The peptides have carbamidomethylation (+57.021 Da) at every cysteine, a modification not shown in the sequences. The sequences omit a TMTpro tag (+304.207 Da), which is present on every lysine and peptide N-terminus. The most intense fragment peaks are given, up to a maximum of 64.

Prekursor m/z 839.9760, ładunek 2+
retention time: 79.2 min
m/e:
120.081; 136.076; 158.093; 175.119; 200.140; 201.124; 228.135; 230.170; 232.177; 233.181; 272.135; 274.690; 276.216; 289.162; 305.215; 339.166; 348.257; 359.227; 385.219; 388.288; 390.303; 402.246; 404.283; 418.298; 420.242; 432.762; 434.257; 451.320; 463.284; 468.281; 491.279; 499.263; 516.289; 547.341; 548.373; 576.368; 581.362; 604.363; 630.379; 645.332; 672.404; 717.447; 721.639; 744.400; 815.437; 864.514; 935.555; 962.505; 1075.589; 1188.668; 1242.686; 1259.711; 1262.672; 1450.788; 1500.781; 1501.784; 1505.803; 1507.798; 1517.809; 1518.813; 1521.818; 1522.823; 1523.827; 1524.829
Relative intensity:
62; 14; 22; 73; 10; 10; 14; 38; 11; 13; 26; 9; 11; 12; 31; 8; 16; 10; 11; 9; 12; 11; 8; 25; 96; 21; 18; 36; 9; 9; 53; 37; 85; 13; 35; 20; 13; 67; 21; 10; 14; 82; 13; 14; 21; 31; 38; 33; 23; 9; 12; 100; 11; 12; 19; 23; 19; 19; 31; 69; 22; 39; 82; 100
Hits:
#1 DALLFAVENLNR [99%]
Elemental formula: C69[13C]7H124N18[15N]2O22
Monoisotopic mass: 1677.9375 Da
Error: -0.0 ppm
Explained intensity: 55%
Backbone bonds with an ion: 11 of 11
Peak labels: y11 = 1259.71, b1 = 420.24, y4 = 516.29, b4 = 717.45, y1 = 175.12, b3 = 604.36, F immonium = 120.08, b2 = 491.28, b6 = 935.56, y4-17 = 499.26, y8 = 962.51, tag ion = 305.22, b5 = 864.51, y2-17 = 272.14, y9 = 1075.59, y1-17 = 158.09, y7 = 815.44, a3 = 576.37, y6 = 744.40, int(NL) = 228.14, y2 = 289.16, y11-17 = 1242.69, y3 = 402.25, y3-17 = 385.22, y5 = 645.33, int(NL-28) = 200.14, y10 = 1188.67, a2 = 463.28

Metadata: This one is from Rattus norvegicus. Sample details: material: whole brain. The protease used was trypsin. Instrument used: Orbitrap Fusion. Fragmentation used: HCD.